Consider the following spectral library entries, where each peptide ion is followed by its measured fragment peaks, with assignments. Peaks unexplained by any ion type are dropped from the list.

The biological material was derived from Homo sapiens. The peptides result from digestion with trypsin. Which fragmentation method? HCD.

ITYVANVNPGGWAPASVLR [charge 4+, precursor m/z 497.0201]
136.076 → 16.3 <imm Y>
141.102 → 9.7 <int AP-CO>
155.081 → 5.4 <int PG>
159.092 → 31.3 <imm W>
169.097 → 9.9 <int AP>
175.119 → 13.7 <y1+>
187.144 → 13.0 <a2+>
212.103 → 14.3 <int NP>
215.139 → 10.7 <b2+>
235.144 → 7.7 <int YV-CO>
237.123 → 6.3 <int TY-CO>
263.139 → 5.2 <int YV>
265.119 → 5.2 <int TY>
271.176 → 7.1 <y2-NH3+>
285.156 → 5.8 <int VAN>
288.203 → 9.2 <y2+>
312.695 → 8.2 <y6-H2O++>
321.700 → 42.0 <y6++>
360.192 → 13.8 <b3-H2O+>
364.186 → 5.4 <int TYV>
378.200 → 5.8 <b3+>
387.271 → 8.3 <y3+>
398.183 → 11.8 <int PGGW>
469.219 → 17.6 <int PGGWA>
474.303 → 49.5 <y4+>
477.270 → 6.3 <b4+>
545.341 → 44.0 <y5+>
555.807 → 8.2 <y11++>
624.384 → 6.9 <y6-H2O+>
642.393 → 100.0 <y6+>
645.326 → 8.9 <b6-NH3+>
662.349 → 10.7 <b6+>
713.431 → 27.2 <y7+>
761.418 → 6.3 <b7+>
956.533 → 11.1 <y9+>
1013.554 → 14.2 <y10+>
Confidence in the match: 99%